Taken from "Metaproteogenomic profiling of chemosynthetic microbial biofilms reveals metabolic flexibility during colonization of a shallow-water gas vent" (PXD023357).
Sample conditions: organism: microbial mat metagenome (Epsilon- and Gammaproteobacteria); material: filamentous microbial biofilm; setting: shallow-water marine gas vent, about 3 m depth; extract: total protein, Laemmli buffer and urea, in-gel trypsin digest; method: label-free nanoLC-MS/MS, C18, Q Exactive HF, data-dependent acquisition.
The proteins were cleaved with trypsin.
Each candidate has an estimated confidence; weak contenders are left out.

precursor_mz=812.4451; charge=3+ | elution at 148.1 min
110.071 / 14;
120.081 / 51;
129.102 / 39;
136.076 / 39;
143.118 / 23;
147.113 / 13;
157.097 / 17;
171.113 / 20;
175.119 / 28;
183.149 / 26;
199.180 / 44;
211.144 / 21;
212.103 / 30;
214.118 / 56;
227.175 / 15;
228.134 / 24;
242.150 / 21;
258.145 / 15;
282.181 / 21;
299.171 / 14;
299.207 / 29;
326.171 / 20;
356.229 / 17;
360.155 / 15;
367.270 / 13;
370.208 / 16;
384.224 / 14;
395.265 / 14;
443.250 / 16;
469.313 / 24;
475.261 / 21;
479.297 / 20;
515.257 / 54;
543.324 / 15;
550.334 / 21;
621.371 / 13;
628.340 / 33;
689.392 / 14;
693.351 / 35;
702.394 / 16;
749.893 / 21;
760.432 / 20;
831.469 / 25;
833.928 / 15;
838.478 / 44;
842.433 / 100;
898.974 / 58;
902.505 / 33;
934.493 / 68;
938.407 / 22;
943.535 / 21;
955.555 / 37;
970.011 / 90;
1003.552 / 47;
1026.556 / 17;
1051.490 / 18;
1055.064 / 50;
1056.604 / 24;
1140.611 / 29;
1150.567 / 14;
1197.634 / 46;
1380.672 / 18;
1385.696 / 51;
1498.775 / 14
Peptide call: GVGLGLAALGGAIGMGHTAAATIAGTAR (99%)
Modifications: none
Molecular formula: C104H179N33O32S
Explained intensity: 59%
Bonds covered: 19 of 27
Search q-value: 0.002
Peptide ends: one end was not made by the enzyme
Order not shown by the fragments: G1-V2, G10-A12, G14-M15, T22-I23, A24-A27
Peak annotations: y19++ (842.43), y22++ (970.01), y21++ (934.49), y20++ (898.97), b3 (214.12), y15 (1385.70), y24++ (1055.06), y11 (1003.55), y13 (1197.63), a2 (129.10), y15++ (693.35), y10 (902.51), y12 (1140.61), y1 (175.12), y9 (831.47), int(GLG) (228.13), int(GL-CO) (143.12), int(GLA) (242.15), y16++ (749.89), b7-H2O (550.33), y5 (475.26), b6-H2O (479.30), int(GL) (171.11), y8 (760.43), b2 (157.10), a5 (356.23), y23++ (1026.56), Imm-H (110.07), y7 (689.39), int(ALGG) (299.17), b5 (384.22), y16 (1498.78), b8-H2O (621.37)